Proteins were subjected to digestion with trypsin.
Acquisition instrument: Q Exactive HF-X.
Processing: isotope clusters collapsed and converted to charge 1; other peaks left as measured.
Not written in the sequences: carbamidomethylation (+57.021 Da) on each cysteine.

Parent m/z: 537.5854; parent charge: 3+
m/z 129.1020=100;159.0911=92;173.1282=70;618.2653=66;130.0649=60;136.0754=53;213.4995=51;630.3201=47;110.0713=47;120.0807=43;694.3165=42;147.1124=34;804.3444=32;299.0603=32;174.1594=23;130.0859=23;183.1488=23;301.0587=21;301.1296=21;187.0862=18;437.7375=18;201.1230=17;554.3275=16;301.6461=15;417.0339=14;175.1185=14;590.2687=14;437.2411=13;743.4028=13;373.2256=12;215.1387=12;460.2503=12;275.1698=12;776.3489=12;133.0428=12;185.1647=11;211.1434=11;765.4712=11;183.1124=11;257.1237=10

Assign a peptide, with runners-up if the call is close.
HYGPYWLSM[+15.9949]ANAGK 0.99

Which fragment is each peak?
110.0713: immonium H; 129.1020: y1-H2O; 130.0859: y1-NH3; 136.0754: immonium Y; 147.1124: y1; 159.0911: immonium W; 257.1237: int. ANA; 275.1698: y3; 301.1296: b2; 460.2503: y5; 590.2687: a5; 618.2653: b5; 630.3201: y7-CH4SO; 694.3165: y7; 743.4028: y8-CH4SO; 776.3489: a6; 804.3444: b6

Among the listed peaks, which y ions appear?
y1, y3, y5 and y7.

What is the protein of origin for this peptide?
Peptidyl-prolyl cis-trans isomerase (ppib.S, Q5XGR3), residues 132 to 145.